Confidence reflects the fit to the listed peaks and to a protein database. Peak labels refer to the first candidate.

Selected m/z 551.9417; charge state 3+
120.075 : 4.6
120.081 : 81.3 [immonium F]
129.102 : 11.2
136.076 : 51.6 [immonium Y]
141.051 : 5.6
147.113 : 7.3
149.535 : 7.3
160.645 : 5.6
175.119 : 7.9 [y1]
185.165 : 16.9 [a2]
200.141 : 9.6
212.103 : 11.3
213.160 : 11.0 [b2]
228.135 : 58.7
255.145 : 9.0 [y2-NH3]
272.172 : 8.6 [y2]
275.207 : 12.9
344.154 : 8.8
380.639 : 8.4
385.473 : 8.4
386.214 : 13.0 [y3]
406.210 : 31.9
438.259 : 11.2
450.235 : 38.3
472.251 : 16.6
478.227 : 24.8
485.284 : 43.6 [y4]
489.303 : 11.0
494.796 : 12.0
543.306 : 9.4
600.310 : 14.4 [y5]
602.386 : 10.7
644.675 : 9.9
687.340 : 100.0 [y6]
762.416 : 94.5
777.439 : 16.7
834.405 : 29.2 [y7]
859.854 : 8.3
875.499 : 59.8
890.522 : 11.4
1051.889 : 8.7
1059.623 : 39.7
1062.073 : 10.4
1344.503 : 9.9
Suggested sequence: VLLTDDYFSDVNPR
Confidence: 99%
Modified residues: none; Calculated mass: 1652.8046 Da; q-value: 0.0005; Order not shown by the fragments: V1-L2, L3-Y7

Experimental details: The study covers Spodoptera frugiperda and Trichoplusia ni. Peptides were generated by digestion with trypsin. Peaks come from MaxQuant's processed lists, in which most multiply charged fragments are given as 1+.